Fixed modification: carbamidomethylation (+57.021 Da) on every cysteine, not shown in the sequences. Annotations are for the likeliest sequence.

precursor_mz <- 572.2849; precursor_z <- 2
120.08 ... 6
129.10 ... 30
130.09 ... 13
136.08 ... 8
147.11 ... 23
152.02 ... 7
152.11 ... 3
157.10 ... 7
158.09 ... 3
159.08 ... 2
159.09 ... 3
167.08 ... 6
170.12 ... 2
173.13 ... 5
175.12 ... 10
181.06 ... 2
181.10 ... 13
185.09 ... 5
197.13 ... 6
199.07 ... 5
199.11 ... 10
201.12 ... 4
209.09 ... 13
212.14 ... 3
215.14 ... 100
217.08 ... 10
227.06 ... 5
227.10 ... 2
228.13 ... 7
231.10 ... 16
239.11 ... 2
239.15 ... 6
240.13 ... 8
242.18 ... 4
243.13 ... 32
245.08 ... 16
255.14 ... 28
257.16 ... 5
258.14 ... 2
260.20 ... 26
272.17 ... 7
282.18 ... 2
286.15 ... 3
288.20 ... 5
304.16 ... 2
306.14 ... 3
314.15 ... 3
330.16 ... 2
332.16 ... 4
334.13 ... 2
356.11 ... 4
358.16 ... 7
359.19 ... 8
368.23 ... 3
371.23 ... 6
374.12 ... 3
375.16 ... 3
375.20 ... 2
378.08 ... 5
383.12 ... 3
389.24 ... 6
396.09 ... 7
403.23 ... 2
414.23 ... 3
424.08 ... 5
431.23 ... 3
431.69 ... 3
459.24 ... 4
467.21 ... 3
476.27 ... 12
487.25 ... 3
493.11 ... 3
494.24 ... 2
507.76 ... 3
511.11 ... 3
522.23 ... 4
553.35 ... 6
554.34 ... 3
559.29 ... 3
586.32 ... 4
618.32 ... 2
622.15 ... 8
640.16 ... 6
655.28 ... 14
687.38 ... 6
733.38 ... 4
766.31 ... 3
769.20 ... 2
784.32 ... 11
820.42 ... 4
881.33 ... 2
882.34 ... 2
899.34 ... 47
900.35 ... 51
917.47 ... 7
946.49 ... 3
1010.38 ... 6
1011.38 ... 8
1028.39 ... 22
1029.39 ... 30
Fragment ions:
m/z 231.10: y2 +PD
m/z 359.19: y3 +K
m/z 487.25: y4 +Q
m/z 586.32: y5 +V
m/z 733.38: y6 +F
m/z 820.42: y7 +S
m/z 917.47: y8 +P
m/z 459.24: y8++
m/z 507.76: y9++ +P
m/z 227.10: b2 +EP
m/z 209.09: b2-H2O
m/z 306.14: b3-H2O
m/z 199.11: a2
m/z 120.08: immonium F
Assignment: EPPSFVQKPD
Match probability: 0.90
Next best: none
Formula: C52H78N12O17 | Calculated mass: 1142.5608 Da | Precursor mass error: -4.8 ppm | Explained intensity: 10% | Taxon: Mus musculus | Observed mass: 1142.555 Da | Specificity: one end was not made by the enzyme

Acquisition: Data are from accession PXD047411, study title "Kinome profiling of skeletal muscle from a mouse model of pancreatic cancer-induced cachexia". The sample originates from Mus musculus. Experimental condition: strain: C57BL/6J; material: quadriceps muscle; extract: multiplexed kinase inhibitor bead enrichment. Proteins were digested with trypsin. Instrument and fragmentation method: Q Exactive HF, HCD.